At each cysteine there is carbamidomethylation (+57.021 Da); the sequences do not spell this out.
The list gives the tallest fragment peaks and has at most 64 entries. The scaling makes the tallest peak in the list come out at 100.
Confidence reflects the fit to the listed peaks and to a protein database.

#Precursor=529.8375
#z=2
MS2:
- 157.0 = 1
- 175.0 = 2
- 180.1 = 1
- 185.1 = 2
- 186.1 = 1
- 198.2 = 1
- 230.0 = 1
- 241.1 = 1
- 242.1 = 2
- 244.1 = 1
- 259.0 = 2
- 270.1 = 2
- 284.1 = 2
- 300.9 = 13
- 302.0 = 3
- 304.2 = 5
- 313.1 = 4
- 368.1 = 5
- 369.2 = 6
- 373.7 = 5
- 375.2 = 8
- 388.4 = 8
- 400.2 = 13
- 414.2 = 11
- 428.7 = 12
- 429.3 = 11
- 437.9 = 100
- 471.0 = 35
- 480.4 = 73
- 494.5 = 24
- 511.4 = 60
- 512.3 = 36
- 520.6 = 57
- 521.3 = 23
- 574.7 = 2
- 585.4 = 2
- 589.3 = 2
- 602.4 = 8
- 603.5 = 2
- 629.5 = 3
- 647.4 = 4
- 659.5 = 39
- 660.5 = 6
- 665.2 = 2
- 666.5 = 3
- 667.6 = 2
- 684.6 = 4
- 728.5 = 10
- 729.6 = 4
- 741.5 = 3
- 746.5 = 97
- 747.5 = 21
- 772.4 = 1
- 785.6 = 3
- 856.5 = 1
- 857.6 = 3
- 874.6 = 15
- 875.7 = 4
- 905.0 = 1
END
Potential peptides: {"ALKSGKVTRV": "99%"}
Calculated monoisotopic mass: 1057.6608 Da; Mass error: -0.3 ppm; Explained intensity: 56%; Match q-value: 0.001; Source protein: Large ribosomal subunit protein bL28 (rpmB, A6QGC4); Location: 53-62; Organism: Staphylococcus aureus
Fragment ions:
- b3, 313.1
- y7^2, 373.7
- y3, 375.2
- b4, 400.2
- y8^2, 437.9
- y9^2, 494.5
- prec-H2O^2, 520.6
- y5, 602.4
- y5+i, 603.5
- y6, 659.5
- y6+i, 660.5
- b7-H2O, 666.5
- b7-H2O+i, 667.6
- b7, 684.6
- y7-H2O, 728.5
- y7-H2O+i, 729.6
- y7, 746.5
- y7+i, 747.5
- b8, 785.6
- y8-NH3, 857.6
- y8, 874.6
- y8+i, 875.7

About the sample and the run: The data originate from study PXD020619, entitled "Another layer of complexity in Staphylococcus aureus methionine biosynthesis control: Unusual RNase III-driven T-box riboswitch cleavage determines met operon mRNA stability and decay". Biological source: Staphylococcus aureus subsp. aureus str. Newman. Sample conditions: strain: Newman; material: cells; medium: chemically defined medium without methionine; treatment: methionine addition after methionine deprivation; dose: 10 mM methionine. The peptides come from proteins digested with trypsin. Expect fragment mass errors of up to 0.5 m/z.